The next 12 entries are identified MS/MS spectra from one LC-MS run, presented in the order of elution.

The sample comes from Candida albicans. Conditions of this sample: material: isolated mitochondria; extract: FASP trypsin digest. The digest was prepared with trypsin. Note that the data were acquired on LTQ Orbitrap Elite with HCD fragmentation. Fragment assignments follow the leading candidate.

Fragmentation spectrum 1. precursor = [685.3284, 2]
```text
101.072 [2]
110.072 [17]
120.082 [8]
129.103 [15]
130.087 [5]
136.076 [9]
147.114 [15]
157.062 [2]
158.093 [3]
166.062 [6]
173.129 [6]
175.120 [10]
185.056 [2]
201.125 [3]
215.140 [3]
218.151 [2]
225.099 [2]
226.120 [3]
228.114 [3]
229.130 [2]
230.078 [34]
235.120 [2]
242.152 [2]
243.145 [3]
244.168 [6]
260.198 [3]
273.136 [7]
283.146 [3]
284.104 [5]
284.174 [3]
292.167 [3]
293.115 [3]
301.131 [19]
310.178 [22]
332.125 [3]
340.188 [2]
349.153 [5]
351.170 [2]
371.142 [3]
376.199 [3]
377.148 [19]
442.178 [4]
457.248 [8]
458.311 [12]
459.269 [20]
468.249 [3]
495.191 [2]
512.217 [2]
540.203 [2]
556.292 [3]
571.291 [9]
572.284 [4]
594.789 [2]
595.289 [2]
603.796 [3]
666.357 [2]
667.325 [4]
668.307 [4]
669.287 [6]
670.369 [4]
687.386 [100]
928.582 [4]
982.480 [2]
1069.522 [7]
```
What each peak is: 110.072 is imm(H), 129.103 is y1-H2O, 130.087 is y1-NH3, 136.076 is imm(Y), 147.114 is y1, 260.198 is y2, 273.136 is a2, 301.131 is b2, 594.789 is y10-H2O^2, 595.289 is y10-H2O^2 isotope, 603.796 is y10^2, 1069.522 is y9
Proposed sequence: YHSTTNYNELK - 99%
Mods: none; Molecular formula: C60H88N16O21; Monoisotopic mass: 1368.6310 Da; Precursor error: +8.2 ppm; From protein: Mismatch repair ATPase (CAALFM_CR04120CA, A0A1D8PSP4); Protein positions: 257-267; Measured neutral mass: 1368.642 Da; Order not shown by the fragments: S3-E9

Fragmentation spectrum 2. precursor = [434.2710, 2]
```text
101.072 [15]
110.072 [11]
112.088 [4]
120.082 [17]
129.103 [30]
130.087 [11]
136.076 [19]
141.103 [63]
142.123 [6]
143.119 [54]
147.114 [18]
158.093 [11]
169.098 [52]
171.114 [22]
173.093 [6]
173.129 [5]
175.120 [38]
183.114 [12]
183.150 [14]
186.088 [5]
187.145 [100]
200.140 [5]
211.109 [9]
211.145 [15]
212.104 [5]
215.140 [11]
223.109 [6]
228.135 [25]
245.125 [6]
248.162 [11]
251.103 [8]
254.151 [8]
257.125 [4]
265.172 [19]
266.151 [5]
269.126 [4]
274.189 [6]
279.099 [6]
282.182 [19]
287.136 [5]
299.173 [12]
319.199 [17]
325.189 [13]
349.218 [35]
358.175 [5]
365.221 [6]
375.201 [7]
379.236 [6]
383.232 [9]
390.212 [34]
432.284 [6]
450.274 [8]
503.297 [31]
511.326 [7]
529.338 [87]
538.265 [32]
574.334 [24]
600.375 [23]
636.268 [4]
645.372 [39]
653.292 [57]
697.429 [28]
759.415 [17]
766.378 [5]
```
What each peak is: 129.103 is y1-H2O, 130.087 is y1-NH3, 143.119 is a2, 147.114 is y1, 171.114 is b2, 248.162 is y2, 265.172 is y5^2, 266.151 is int. PAP, 282.182 is int. APL, 319.199 is y3, 349.218 is y7^2, 379.236 is int. PAPL, 383.232 is int. PLAT, 432.284 is y4, 450.274 is int. PAPLA, 511.326 is y5-H2O, 529.338 is y5, 600.375 is y6, 697.429 is y7
Proposed sequence: VAPAPLATK - 99%
Mods: none; Molecular formula: C40H70N10O11; Monoisotopic mass: 866.5226 Da; Precursor error: +5.6 ppm; Measured neutral mass: 866.527 Da; Order not shown by the fragments: V1-A2

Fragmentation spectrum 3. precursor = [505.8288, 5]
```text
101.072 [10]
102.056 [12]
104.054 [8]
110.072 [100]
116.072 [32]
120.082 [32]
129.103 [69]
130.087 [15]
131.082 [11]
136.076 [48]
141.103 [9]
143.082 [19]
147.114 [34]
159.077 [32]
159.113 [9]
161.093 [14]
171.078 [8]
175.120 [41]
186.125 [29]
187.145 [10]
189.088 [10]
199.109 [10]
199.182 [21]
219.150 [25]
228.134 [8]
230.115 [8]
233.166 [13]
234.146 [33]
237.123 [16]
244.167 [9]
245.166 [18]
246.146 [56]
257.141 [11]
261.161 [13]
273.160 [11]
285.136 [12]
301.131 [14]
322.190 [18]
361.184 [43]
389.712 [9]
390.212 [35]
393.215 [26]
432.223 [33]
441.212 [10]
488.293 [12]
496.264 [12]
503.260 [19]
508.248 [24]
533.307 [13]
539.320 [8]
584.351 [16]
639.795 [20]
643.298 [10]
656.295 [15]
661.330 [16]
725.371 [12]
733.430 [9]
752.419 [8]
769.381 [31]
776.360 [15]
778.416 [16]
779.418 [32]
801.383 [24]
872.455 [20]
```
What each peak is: 102.056 is imm(E), 104.054 is imm(M), 110.072 is imm(H), 136.076 is imm(Y), 161.093 is a2, 171.078 is b2-H2O, 175.120 is y1, 189.088 is b2, 230.115 is int. GTA, 361.184 is y3, 393.215 is int. TYK, 432.223 is y4, 503.260 is y5, 643.298 is y12^2, 661.330 is y7, 776.360 is y8
Proposed sequence: STYHMNELTYKDEHDGTAAGER - 90%
Mods: none; Molecular formula: C105H157N31O40S; Monoisotopic mass: 2524.0925 Da; Precursor error: +6.0 ppm; From protein: Phosphatidylserine decarboxylase proenzyme 1, mitochondrial (PSD1, Q5ABC5); Protein positions: 340-361; Measured neutral mass: 2524.108 Da; Order not shown by the fragments: S1-T2, Y3-Y10, K11-H14, G16-T17, G20-E21

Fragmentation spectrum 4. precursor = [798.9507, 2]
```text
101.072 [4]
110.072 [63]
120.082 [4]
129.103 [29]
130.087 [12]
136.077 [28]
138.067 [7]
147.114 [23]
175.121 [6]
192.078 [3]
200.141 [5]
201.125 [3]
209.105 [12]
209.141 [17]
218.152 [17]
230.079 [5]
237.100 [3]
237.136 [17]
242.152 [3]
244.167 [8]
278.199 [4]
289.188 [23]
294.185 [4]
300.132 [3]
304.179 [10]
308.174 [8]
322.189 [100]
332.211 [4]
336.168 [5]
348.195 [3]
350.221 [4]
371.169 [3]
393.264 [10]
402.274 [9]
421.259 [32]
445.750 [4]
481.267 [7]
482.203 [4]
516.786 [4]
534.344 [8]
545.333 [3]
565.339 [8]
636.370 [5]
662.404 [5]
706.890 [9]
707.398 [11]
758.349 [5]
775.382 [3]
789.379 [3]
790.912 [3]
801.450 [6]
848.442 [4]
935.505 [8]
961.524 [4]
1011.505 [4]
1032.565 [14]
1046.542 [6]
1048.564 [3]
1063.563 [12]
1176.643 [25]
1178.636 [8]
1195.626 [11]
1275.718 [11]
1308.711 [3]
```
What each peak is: 101.072 is imm(Q), 110.072 is imm(H), 129.103 is y1-H2O, 130.087 is y1-NH3, 136.077 is imm(Y), 147.114 is y1, 200.141 is y2-H2O, 201.125 is y2-NH3, 209.105 is int. AH, 209.141 is int. HV-CO, 218.152 is y2, 237.136 is int. HV, 242.152 is int. IQ, 289.188 is y3, 300.132 is int. NNA, 304.179 is b3-H2O, 308.174 is int. AHV, 322.189 is b3, 348.195 is int. AYI, 350.221 is int. HVI, 371.169 is int. NNAA, 393.264 is a4, 402.274 is y4, 421.259 is b4, 445.750 is b8^2, 481.267 is b9^2, 516.786 is b10^2, 534.344 is b5, 565.339 is y5, 636.370 is y6, 662.404 is b6, 706.890 is y13^2, 935.505 is y9, 961.524 is b9, 1032.565 is b10, 1046.542 is y10-NH3, 1063.563 is y10, 1176.643 is y11, 1195.626 is b11, 1275.718 is y12, 1308.711 is b12
Proposed sequence: IAHVIQNNAAYIAAK - 99%
Mods: none; Molecular formula: C72H117N21O20; Monoisotopic mass: 1595.8784 Da; Precursor error: +5.3 ppm; From protein: Mitochondrial thiamine pyrophosphate carrier 1 (CAALFM_C304630WA, Q5ANI2); Protein positions: 66-80; Measured neutral mass: 1595.887 Da; Order not shown by the fragments: I1-A2

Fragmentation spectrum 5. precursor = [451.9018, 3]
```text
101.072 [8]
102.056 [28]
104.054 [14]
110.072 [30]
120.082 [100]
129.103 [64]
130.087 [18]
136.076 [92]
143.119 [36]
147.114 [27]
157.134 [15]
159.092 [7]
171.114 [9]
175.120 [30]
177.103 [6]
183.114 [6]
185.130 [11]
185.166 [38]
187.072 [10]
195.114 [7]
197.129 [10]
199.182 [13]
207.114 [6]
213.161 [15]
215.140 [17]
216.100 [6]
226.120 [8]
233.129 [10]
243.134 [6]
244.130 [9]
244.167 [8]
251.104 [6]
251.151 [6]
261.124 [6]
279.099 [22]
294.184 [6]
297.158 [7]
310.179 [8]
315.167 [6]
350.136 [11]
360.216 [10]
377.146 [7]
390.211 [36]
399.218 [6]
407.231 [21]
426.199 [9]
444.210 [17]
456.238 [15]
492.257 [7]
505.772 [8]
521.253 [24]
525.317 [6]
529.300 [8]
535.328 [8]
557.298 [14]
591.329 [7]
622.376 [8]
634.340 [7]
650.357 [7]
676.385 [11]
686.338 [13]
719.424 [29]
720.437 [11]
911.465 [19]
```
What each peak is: 101.072 is imm(Q), 102.056 is imm(E), 104.054 is imm(M), 136.076 is imm(Y), 175.120 is y1, 185.166 is a2, 213.161 is b2, 390.211 is y3, 521.253 is y4, 634.340 is y5
Proposed sequence: VIETYNLMSQR - 99%
Mods: none; Molecular formula: C58H96N16O19S; Monoisotopic mass: 1352.6758 Da; Precursor error: +5.7 ppm; From protein: Ribonucleoside-diphosphate reductase (RNR1, Q5A0N3); Protein positions: 186-196; Measured neutral mass: 1352.684 Da; Order not shown by the fragments: V1-I2, E3-N6, S9-Q10

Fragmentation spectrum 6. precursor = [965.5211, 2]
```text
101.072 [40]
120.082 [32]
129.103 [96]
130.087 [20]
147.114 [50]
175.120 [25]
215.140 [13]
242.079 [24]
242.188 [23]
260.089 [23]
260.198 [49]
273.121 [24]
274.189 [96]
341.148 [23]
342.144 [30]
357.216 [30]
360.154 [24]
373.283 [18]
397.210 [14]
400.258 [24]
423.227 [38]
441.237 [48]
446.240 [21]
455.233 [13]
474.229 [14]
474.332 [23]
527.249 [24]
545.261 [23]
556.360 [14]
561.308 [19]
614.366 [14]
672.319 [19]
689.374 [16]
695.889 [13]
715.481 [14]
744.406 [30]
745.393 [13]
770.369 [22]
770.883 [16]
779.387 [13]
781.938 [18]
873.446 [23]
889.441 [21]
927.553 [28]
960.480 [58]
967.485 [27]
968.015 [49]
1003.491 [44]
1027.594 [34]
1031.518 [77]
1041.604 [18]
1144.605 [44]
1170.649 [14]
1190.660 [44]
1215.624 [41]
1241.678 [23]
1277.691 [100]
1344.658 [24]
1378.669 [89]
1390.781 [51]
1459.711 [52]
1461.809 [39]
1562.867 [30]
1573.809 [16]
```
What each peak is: 101.072 is imm(Q), 120.082 is imm(F), 129.103 is y1-H2O, 130.087 is y1-NH3, 147.114 is y1, 242.188 is b2, 260.198 is y2, 341.148 is int. ENP, 357.216 is b3, 373.283 is y3, 397.210 is b4-NH3, 474.332 is y4, 561.308 is b5, 672.319 is b12^2, 689.374 is b6, 715.481 is y6, 770.369 is b14-H2O^2, 770.883 is b14-NH3^2, 779.387 is b14^2, 889.441 is b8, 927.553 is y8, 1003.491 is b9, 1041.604 is y9, 1170.649 is y10, 1241.678 is y11
Proposed sequence: KLDGFQAENPDQLTILK - 99%
Mods: none; Molecular formula: C86H140N22O28; Monoisotopic mass: 1929.0207 Da; Precursor error: +3.6 ppm; From protein: Fumarate reductase (OSM1, Q59T35); Protein positions: 155-171; Measured neutral mass: 1929.028 Da; Order not shown by the fragments: K1-L2, G4-F5, P10-D11
Probably mixed in: SGQSIDEALASEGGAIGDVR (2+), giving 175.120 is y1, 273.121 is b3, 274.189 is y2, 360.154 is b4, 446.240 is y4, 744.406 is y8, 873.446 is y9, 960.480 is y10, 1031.518 is y11, 1144.605 is y12, 1459.711 is y15

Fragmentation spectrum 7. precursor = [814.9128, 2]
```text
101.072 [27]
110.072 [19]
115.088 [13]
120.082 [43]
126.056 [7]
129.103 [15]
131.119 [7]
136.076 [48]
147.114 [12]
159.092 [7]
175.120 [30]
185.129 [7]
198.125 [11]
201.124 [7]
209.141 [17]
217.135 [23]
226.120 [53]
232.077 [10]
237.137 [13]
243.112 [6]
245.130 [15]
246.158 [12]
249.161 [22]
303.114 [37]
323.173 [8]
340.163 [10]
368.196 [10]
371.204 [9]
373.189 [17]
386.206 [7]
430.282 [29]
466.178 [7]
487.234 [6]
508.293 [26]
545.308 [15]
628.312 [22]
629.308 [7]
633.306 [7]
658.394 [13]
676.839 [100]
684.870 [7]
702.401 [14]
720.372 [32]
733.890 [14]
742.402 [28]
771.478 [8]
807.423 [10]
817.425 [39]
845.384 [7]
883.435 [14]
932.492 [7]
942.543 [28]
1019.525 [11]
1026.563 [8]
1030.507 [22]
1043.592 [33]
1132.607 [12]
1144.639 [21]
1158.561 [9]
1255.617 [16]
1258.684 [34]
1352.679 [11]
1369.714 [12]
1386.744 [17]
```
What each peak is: 101.072 is imm(Q), 120.082 is imm(F), 136.076 is imm(Y), 175.120 is y1, 249.161 is a2, 323.173 is int. PPQ, 373.189 is int. PQF, 508.293 is y4, 628.312 is y10^2, 633.306 is int. PPQFY, 676.839 is y11^2, 720.372 is y6, 883.435 is y7, 1030.507 is y8, 1158.561 is y9, 1255.617 is y10, 1352.679 is y11
Proposed sequence: YIPPQFYPDGYLR - 99%
Mods: none; Molecular formula: C80H109N17O20; Monoisotopic mass: 1627.8035 Da; Precursor error: +4.6 ppm; From protein: Uncharacterized protein (CAALFM_C303820CA, A0A1D8PJS8); Protein positions: 276-288; Measured neutral mass: 1627.811 Da; Order not shown by the fragments: Y1-I2, P8-D9, G10-L12

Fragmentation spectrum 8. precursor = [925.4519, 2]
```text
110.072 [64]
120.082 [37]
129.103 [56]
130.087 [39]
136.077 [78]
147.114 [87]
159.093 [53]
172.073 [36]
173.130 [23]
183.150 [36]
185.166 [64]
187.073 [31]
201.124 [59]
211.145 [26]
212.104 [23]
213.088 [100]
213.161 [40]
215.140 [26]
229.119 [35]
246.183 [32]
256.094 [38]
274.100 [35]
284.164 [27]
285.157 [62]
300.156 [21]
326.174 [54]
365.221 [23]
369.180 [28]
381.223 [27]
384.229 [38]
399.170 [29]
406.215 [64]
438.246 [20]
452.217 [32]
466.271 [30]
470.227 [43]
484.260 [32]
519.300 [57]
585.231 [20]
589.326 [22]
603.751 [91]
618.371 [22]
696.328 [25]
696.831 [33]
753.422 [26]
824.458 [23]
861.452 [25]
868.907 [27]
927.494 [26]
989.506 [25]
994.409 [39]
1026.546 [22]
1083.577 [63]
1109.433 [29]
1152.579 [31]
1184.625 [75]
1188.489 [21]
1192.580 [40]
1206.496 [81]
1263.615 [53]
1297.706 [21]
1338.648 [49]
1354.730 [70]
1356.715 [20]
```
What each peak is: 129.103 is y1-H2O, 130.087 is y1-NH3, 136.077 is imm(Y), 147.114 is y1, 159.093 is imm(W), 183.150 is a2, 211.145 is b2, 246.183 is y2, 326.174 is b3, 399.170 is int. PDW, 406.215 is y3, 519.300 is y4, 585.231 is int. PDWGE, 618.371 is y5, 861.452 is y7, 868.907 is y14^2, 989.506 is y8, 1152.579 is y9, 1263.615 is y10-H2O, 1338.648 is y11
Proposed sequence: LPDWGEYQNEVLC(+57.02)VK - 99%
Mods: carbamidomethylation on C13; Molecular formula: C83H124N20O26S; Monoisotopic mass: 1848.8716 Da; Precursor error: +9.5 ppm; From protein: Dolichyl-phosphate-mannose--protein mannosyltransferase 5 (PMT5, Q5ACU3); Protein positions: 467-481; Measured neutral mass: 1848.889 Da; Order not shown by the fragments: G5-E6, N9-E10
Probably mixed in: LVNGLGLTGTTASSLTAFK (2+), giving 213.161 is b2, 365.221 is y3, 384.229 is b4, 466.271 is y4, 753.422 is y7, 824.458 is y8, 1083.577 is y11, 1184.625 is y12, 1297.706 is y13, 1354.730 is y14

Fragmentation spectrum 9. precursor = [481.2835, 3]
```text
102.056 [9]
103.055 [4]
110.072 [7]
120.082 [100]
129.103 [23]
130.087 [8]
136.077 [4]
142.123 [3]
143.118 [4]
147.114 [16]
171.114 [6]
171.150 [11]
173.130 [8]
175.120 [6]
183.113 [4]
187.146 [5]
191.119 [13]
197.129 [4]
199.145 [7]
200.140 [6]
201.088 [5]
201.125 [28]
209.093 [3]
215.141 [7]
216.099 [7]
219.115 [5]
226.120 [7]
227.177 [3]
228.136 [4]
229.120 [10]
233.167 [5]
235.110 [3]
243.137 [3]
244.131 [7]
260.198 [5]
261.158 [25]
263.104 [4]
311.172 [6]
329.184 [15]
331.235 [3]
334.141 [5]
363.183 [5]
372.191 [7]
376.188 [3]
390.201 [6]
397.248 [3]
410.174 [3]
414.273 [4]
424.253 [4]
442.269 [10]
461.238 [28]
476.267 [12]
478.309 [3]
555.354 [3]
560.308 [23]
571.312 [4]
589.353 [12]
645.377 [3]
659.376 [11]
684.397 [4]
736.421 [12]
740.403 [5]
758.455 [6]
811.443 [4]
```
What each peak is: 102.056 is imm(E), 129.103 is y1-H2O, 130.087 is y1-NH3, 147.114 is y1, 187.146 is a2, 197.129 is b2-H2O, 215.141 is b2, 244.131 is y2-NH3, 261.158 is y2, 311.172 is b3-H2O, 329.184 is b3, 372.191 is y3-H2O, 390.201 is y3, 414.273 is a4, 442.269 is b4, 461.238 is y4, 555.354 is b5, 560.308 is y5, 659.376 is y6, 684.397 is b6
Proposed sequence: LTNLLEVVVAENK - 99%
Mods: none; Molecular formula: C64H112N16O21; Monoisotopic mass: 1440.8188 Da; Precursor error: +6.8 ppm; From protein: Calcium channel YVC1 (YVC1, Q5A2J7); Protein positions: 653-665; Measured neutral mass: 1440.829 Da; Order not shown by the fragments: L1-T2
Probably mixed in: FAFDFALK (2+), giving 219.115 is b2, 260.198 is y2, 331.235 is y3, 478.309 is y4, 740.403 is y6, 811.443 is y7

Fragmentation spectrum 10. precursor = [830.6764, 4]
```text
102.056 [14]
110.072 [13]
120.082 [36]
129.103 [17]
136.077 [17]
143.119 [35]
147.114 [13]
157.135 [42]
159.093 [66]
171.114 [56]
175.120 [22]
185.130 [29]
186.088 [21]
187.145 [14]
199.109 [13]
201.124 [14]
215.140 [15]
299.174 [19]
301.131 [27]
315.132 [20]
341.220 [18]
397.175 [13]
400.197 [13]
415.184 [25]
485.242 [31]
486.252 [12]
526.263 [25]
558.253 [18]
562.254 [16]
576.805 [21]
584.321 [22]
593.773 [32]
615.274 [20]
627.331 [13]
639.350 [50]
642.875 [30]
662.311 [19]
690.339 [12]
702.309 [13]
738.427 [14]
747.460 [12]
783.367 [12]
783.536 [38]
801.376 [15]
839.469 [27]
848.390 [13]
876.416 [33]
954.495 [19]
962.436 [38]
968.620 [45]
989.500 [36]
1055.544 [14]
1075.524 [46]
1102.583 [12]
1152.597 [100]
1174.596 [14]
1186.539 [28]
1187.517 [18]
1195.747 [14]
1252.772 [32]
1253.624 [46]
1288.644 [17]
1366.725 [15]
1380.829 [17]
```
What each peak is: 102.056 is imm(E), 110.072 is imm(H), 120.082 is imm(F), 136.077 is imm(Y), 143.119 is int. AV-CO, 157.135 is int. AI-CO, 171.114 is int. AV, 175.120 is y1, 185.130 is int. AI, 186.088 is int. GQ, 187.145 is int. IT-CO, 199.109 is int. TP, 201.124 is int. LS, 215.140 is int. IT, 299.174 is int. NAI, 315.132 is int. GQE, 341.220 is int. IAVG, 415.184 is int. TPTD, 526.263 is y4, 558.253 is b10^2, 576.805 is y10^2, 593.773 is b11^2, 615.274 is b5, 627.331 is y11^2, 639.350 is y5, 702.309 is b6, 783.367 is b7-H2O, 801.376 is b7, 839.469 is y7, 954.495 is y8, 1055.544 is y9, 1152.597 is y10, 1174.596 is b23-H2O^2, 1186.539 is b11, 1366.725 is y12
Proposed sequence: GFC(+57.02)HLSVGQEAIAVGIENAITPTDTVITSYR - 99%
Mods: carbamidomethylation on C3; Molecular formula: C145H231N39O48S; Monoisotopic mass: 3318.6554 Da; Precursor error: +6.3 ppm; From protein: Pyruvate dehydrogenase E1 component subunit alpha (PDA1, Q5A0Z9); Protein positions: 89-119; Measured neutral mass: 3318.676 Da; Order not shown by the fragments: G1-L5, G8-E10, I12-A19, T25-V26, T28-Y30

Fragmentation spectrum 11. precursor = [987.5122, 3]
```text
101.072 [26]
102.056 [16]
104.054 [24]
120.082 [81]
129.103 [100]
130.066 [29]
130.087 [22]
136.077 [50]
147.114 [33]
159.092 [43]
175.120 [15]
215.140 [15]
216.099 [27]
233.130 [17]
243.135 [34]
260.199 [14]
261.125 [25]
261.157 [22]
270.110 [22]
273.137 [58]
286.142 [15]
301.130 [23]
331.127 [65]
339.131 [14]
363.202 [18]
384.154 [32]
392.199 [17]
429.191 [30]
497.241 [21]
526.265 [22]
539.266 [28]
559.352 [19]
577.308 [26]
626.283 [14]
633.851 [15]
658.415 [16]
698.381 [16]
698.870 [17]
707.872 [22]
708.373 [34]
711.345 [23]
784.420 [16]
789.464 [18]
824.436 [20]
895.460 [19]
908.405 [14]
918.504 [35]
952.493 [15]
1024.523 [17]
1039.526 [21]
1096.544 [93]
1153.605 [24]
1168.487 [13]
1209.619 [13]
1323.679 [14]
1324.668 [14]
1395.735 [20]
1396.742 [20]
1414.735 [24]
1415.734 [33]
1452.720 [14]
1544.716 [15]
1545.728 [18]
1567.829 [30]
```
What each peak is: 101.072 is imm(Q), 102.056 is imm(E), 136.077 is imm(Y), 175.120 is y1, 270.110 is b3-NH3, 363.202 is y3, 526.265 is y4, 577.308 is b11^2, 633.851 is b12^2, 698.381 is b13^2, 711.345 is y6, 824.436 is y7, 895.460 is y16-H2O^2, 952.493 is y8, 1039.526 is y9, 1096.544 is y10, 1153.605 is b11, 1209.619 is y11, 1323.679 is y12, 1395.735 is b13, 1396.742 is b13 isotope, 1452.720 is y13
Proposed sequence: GTQTRPQAALELEIENIGSQINAYTSR - 99%
Mods: none; Molecular formula: C125H206N38O45; Monoisotopic mass: 2959.4999 Da; Precursor error: +5.0 ppm; From protein: mitochondrial processing peptidase (MAS1, A0A1D8PCY8); Protein positions: 83-109; Measured neutral mass: 2959.515 Da; Order not shown by the fragments: G1-E11, N22-A23, T25-S26
Probably mixed in: NWQYEDLEWGLFMNK (2+), giving 147.114 is y1, 261.157 is y2, 301.130 is b2, 392.199 is y3, 429.191 is b3, 539.266 is y4, 1544.716 is y12

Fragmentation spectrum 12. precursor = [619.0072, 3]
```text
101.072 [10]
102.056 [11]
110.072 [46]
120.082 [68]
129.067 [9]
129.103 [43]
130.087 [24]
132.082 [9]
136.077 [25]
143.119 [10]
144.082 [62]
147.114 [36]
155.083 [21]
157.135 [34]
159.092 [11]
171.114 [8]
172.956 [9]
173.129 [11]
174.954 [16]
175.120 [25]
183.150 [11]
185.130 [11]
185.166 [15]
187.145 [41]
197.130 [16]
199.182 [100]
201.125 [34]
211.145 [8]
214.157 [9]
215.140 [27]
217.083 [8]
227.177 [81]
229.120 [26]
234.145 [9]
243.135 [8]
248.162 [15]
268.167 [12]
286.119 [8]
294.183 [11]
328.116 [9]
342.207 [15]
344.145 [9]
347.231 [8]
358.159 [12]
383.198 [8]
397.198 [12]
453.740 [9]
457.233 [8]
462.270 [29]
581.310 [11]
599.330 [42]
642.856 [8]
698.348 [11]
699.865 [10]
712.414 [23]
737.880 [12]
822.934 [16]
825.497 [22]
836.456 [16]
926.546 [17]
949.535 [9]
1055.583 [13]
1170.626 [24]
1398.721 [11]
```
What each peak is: 102.056 is imm(E), 110.072 is imm(H), 120.082 is imm(F), 129.103 is y1-H2O, 130.087 is y1-NH3, 147.114 is y1, 183.150 is a2, 211.145 is b2, 248.162 is y2, 268.167 is b3, 347.231 is y3, 453.740 is b9^2, 581.310 is y17^3, 737.880 is y14^2, 822.934 is y16^2, 836.456 is y8, 949.535 is y9
Proposed sequence: LPGISETAHIFAGVDVTK - 90%
Mods: none; Molecular formula: C84H135N21O26; Monoisotopic mass: 1853.9887 Da; Precursor error: +6.0 ppm; Measured neutral mass: 1854.000 Da; Order not shown by the fragments: S5-H9, F11-D15